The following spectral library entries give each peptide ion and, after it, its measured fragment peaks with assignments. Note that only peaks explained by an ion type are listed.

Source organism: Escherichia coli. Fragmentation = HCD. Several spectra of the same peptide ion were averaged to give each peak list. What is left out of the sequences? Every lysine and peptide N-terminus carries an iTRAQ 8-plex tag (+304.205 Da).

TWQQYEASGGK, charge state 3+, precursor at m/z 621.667
101.072 / 26 = Q immonium
102.055 / 15 = E immonium
136.076 / 100 = Y immonium
159.092 / 20 = W immonium
305.211 / 22 = tag ion
406.259 / 38 = b1
451.316 / 32 = y1
508.338 / 23 = y2
565.358 / 37 = y3
574.326 / 6 = b2-H2O
592.338 / 23 = b2
652.392 / 29 = y4
692.401 / 6 = a3
720.397 / 31 = b3
723.429 / 23 = y5
820.462 / 6 = a4
848.456 / 39 = b4
852.472 / 8 = y6
1011.521 / 8 = b5
1140.563 / 5 = b6
Estimated confidence: confident

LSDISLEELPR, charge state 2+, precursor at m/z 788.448
102.056 / 9 = E immonium
158.092 / 9 = y1-NH3
175.120 / 100 = y1
255.146 / 30 = y2-NH3
272.172 / 20 = y2
305.210 / 18 = tag ion
385.257 / 20 = y3
390.299 / 9 = a1
418.295 / 42 = b1
514.301 / 17 = y4
643.347 / 7 = y5
733.437 / 6 = b4
779.439 / 5 = p-H2O++
820.469 / 6 = b5
843.459 / 13 = y7
956.542 / 28 = y8
1062.589 / 7 = b7
1071.566 / 10 = y9
1158.604 / 36 = y10
1191.636 / 7 = b8
Estimated confidence: confident

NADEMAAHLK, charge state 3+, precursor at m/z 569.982
102.056 / 3 = E immonium
104.054 / 12 = M immonium
110.072 / 100 = H immonium
181.111 / 2 = int(AH-CO)
187.073 / 2 = int(AD)
209.105 / 4 = int(AH)
223.157 / 5 = int(HL-CO)
251.152 / 4 = int(HL)
305.212 / 7 = tag ion
351.236 / 8 = y3++
419.254 / 7 = b1
451.319 / 23 = y1
490.294 / 4 = b2
564.404 / 14 = y2
605.321 / 11 = b3
701.467 / 4 = y3
706.373 / 3 = a4
734.364 / 18 = b4
865.406 / 9 = b5
936.444 / 10 = b6
1007.483 / 9 = b7
Estimated confidence: confident

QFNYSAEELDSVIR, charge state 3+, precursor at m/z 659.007
101.072 / 17 = Q immonium
102.055 / 38 = E immonium
131.082 / 5 = int(SA-CO)
136.076 / 100 = Y immonium
158.093 / 7 = y1-NH3
159.077 / 6 = int(SA)
175.120 / 44 = y1
201.087 / 11 = int(AE)
259.095 / 22 = int(EE)
262.119 / 15 = int(FN)
271.177 / 8 = y2-NH3
288.204 / 7 = y2
305.211 / 22 = tag ion
433.270 / 66 = b1
434.266 / 12 = b1 13C
474.305 / 51 = y4
552.348 / 9 = a2
580.343 / 23 = b2
589.331 / 35 = y5
676.362 / 11 = b3-H2O
694.378 / 42 = b3
702.416 / 26 = y6
831.453 / 24 = y7
857.443 / 9 = b4
926.464 / 6 = b5-H2O
960.495 / 18 = y8
1031.535 / 21 = y9
1118.557 / 15 = y10
Estimated confidence: confident

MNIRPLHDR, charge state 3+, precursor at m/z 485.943
104.054 / 14 = M immonium
110.072 / 78 = H immonium
158.094 / 13 = y1-NH3
175.120 / 100 = y1
273.121 / 4 = y2-NH3
290.148 / 6 = y2
305.212 / 16 = tag ion
348.205 / 5 = int(PLH)
410.181 / 5 = y3-NH3
410.245 / 6 = b4++
427.207 / 7 = y3
436.254 / 16 = b1
463.233 / 4 = int(PLHD)
515.318 / 8 = b6++
522.302 / 5 = a2
540.293 / 5 = y4
550.297 / 22 = b2
619.331 / 5 = y5-H2O
620.322 / 6 = y5-NH3
637.346 / 30 = y5
641.357 / 8 = b8++
663.382 / 4 = b3
Estimated confidence: confident